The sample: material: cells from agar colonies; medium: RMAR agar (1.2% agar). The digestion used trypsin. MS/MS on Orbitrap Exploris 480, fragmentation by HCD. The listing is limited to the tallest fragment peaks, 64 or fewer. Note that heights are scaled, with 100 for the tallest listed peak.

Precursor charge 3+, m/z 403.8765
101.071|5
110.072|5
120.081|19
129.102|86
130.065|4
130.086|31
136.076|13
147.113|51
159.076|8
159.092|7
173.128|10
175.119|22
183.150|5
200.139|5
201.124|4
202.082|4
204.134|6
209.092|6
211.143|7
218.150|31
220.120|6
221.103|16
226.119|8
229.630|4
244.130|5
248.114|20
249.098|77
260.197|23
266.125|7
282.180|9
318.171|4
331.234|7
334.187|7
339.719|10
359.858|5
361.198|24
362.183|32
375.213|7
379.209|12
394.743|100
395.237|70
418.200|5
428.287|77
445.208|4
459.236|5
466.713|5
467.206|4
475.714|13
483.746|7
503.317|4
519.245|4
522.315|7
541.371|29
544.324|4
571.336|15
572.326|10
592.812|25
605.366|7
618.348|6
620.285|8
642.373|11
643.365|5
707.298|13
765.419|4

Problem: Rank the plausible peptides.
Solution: DKSNFDKDLK
Reliability: near certain

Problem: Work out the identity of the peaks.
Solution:
| m/z | ion |
|---|---|
| 120.08 | imm. F |
| 129.10 | y1-18 |
| 130.09 | y1-17 |
| 147.11 | y1 |
| 226.12 | b2-18 |
| 244.13 | b2 |
| 260.20 | y2 |
| 418.20 | b7(2+) |
| 445.21 | b4 |
| 466.71 | b8-18(2+) |
| 467.21 | b8-17(2+) |
| 475.71 | b8(2+) |
| 483.75 | y8(2+) |
| 503.32 | y4 |
| 618.35 | y5 |
| 707.30 | b6 |
| 765.42 | y6 |
Probable second peptide in the scan: QHIPLAK, charge 2, m/z 403.75; its peaks: y2 218.15, b2 266.13, y3 331.23, b3 379.21, y4 428.29, y5 541.37